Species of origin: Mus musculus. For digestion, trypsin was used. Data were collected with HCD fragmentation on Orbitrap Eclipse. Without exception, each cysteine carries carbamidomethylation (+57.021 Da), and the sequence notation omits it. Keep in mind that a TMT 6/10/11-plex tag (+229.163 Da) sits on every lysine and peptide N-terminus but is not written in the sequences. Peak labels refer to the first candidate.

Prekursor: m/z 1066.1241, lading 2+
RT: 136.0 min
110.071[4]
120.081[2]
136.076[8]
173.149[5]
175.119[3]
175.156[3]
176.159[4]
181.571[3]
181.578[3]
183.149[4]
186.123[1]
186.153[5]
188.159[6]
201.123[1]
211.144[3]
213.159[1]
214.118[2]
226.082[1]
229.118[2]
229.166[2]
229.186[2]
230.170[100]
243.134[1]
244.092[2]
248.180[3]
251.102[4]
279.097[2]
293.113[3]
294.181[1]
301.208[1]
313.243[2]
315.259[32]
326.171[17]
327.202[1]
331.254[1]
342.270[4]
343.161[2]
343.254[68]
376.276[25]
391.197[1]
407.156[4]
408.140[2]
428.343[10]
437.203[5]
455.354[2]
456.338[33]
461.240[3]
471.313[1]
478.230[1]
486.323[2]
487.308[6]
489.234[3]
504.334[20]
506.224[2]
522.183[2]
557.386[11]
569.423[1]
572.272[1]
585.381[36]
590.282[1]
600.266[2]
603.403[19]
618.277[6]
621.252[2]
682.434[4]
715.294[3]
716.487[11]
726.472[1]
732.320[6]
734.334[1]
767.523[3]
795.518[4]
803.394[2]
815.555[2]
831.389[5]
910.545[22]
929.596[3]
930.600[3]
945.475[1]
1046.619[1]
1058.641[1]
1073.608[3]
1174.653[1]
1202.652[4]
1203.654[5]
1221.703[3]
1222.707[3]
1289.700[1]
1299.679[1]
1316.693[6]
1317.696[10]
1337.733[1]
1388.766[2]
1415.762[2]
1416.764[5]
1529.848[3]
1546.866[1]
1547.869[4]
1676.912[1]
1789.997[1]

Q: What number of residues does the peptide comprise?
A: Residue count: 14.

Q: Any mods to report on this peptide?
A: No modification to report.

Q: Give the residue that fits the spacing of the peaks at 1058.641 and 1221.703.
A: Delta = 163.062; match: tyrosine (Y) (residue mass 163.063).

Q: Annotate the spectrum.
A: 136.076 [Y immonium], 183.149 [int(PL-28)], 186.123 [int(NV-28)], 201.123 [int(LD-28)], 211.144 [int(PL)], 213.159 [int(VI)], 214.118 [int(NV)], 226.082 [int(EN-18)], 229.118 [int(LD)], 230.170 [whole tag], 243.134 [int(IE)], 244.092 [int(EN)], 251.102 [int(DY-28)], 279.097 [int(DY)], 293.113 [int(YE)], 315.259 [a1], 326.171 [int(PLD)], 327.202 [int(NVI)], 343.161 [int(ENV)], 343.254 [b1], 376.276 [y1], 407.156 [int(YEN)], 408.140 [int(DYE)], 428.343 [a2], 456.338 [b2], 486.323 [y2-18], 487.308 [y2-17], 489.234 [int(PLDY)], 504.334 [y2], 506.224 [int(YENV)], 522.183 [int(DYEN)], 557.386 [a3], 585.381 [b3], 603.403 [y3], 618.277 [int(PLDYE)], 682.434 [b4], 716.487 [y4], 732.320 [int(PLDYEN)], 767.523 [a5], 795.518 [b5], 815.555 [y5], 910.545 [b6], 929.596 [y6], 930.600 [y6 isotope], 1058.641 [y7], 1073.608 [b7], 1174.653 [a8], 1202.652 [b8], 1203.654 [b8 isotope], 1221.703 [y8], 1222.707 [y8 isotope], 1316.693 [b9], 1415.762 [b10], 1529.848 [y11-17], 1546.866 [y11]

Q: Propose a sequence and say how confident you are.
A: LIEPLDYENVIVQK
P(correct): 99%

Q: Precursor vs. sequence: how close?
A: The m/z should be 1066.1244 in theory, so the error is -0.3 ppm.

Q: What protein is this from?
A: Dedicator of cytokinesis protein 9 (Dock9, Q8BIK4), residues 59 to 72.